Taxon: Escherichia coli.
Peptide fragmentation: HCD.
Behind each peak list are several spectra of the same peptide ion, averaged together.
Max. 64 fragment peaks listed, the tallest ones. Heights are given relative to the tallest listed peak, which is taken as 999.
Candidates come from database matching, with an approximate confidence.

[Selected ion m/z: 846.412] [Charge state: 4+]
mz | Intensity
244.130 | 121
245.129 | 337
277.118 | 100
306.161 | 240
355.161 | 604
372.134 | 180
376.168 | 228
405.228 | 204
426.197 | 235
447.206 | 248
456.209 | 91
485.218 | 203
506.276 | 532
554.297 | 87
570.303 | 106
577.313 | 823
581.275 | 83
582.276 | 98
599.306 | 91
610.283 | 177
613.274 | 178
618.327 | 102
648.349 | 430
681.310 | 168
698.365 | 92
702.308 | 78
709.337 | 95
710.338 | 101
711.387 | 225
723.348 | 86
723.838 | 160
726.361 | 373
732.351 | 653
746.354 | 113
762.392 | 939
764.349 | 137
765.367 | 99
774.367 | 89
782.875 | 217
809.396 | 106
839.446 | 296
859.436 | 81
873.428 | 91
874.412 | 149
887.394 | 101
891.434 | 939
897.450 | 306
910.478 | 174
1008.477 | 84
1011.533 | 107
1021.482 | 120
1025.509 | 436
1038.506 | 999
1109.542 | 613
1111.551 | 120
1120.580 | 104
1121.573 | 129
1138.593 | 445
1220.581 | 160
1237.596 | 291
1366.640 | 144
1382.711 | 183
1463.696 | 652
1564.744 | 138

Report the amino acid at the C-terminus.
Arginine, i.e. R.

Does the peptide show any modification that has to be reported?
Yes, carbamidomethylation on C5.

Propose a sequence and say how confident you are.
GAPNC(+57.02)LLLADLPFMAYATPEQAFENAATVMR (99%)

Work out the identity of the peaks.
244.130 = int(AAT), 245.129 = y4-NH3++, 277.118 = int(FE), 306.161 = y2, 355.161 = int(PEQ), 372.134 = int(PNC(+57.02)), 376.168 = int(PFM), 405.228 = y3, 426.197 = int(PEQA), 447.206 = int(PFMA), 456.209 = int(TPEQ), 485.218 = int(PNC(+57.02)L), 506.276 = y4, 577.313 = y5, 613.274 = b6, 648.349 = y6, 681.310 = int(PFMAYA), 698.365 = a7, 702.308 = int(PEQAFE), 709.337 = b7-NH3, 711.387 = int(PNC(+57.02)LLL), 723.348 = y13-H2O++, 723.838 = y13-NH3++, 726.361 = b7, 732.351 = y13++, 762.392 = y7, 774.367 = y14-NH3++, 782.875 = y14++, 809.396 = y15-H2O++, 839.446 = b8, 873.428 = y8-H2O, 874.412 = y8-NH3, 891.434 = y8, 910.478 = b9, 1008.477 = b10-NH3, 1021.482 = y9-NH3, 1025.509 = b10, 1038.506 = y9, 1109.542 = y10, 1120.580 = b11-H2O, 1121.573 = b11-NH3, 1138.593 = b11, 1220.581 = y11-NH3, 1237.596 = y11, 1366.640 = y12, 1382.711 = b13, 1463.696 = y13, 1564.744 = y14

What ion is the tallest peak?
The ion at m/z 1038.506 is y9, corresponding to the last 9 residues (FENAATVMR), charge 1+.

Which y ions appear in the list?
y2, y3, y4, y5, y6, y7, y8, y9, y10, y11, y12, y13 and y14.

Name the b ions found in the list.
b6, b7, b8, b9, b10, b11 and b13.